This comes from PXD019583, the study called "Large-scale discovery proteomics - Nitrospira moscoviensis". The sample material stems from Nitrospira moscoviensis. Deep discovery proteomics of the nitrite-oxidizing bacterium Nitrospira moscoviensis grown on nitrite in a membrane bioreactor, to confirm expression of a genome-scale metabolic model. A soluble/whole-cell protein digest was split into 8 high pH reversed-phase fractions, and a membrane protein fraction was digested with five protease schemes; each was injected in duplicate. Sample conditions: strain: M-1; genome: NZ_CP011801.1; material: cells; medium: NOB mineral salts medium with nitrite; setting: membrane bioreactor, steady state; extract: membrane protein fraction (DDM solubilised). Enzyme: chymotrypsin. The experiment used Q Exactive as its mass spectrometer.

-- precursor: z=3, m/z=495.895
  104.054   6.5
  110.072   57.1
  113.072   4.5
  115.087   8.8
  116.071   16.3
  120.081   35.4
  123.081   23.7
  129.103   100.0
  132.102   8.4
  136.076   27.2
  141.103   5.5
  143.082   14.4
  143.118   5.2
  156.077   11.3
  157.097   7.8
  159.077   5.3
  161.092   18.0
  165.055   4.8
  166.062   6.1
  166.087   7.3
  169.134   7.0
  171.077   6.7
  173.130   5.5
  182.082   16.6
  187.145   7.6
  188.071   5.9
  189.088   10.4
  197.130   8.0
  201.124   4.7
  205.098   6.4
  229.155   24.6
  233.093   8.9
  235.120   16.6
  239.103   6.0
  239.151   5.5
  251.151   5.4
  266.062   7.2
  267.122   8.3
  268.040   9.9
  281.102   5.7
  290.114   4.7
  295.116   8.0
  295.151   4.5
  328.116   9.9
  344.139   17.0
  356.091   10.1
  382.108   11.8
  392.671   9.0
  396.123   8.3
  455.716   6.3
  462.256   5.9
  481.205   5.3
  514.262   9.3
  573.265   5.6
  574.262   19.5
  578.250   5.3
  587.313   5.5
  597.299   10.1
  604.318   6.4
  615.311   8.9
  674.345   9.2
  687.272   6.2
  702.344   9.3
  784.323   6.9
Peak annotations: y3 +HGM (344.14), y6 +DDI (687.27), y7 +P (784.32), y7^2 (392.67), b4 (514.26), b5 +T (615.31), b6 +S (702.34), b2-NH3 (239.15), b5-H2O (597.30), a5 (587.31), a6 (674.35), imm. M (104.05), imm. H (110.07)
Plausible peptides:
#1 VREETSPDDIHGM | 90%
Modifications: none
Theoretical neutral mass: 1484.6566 Da
Matched intensity: 21%
Cleavages seen: 5 of 12
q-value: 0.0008
From protein: Pyruvate, phosphate dikinase (ppdK, A0A0K2GF53)
Residues: 431-443
Protein's organism: Nitrospira moscoviensis
Precursor neutral mass: 1484.663 Da
Order not shown by the fragments: V1-E4, D8-I10, H11-M13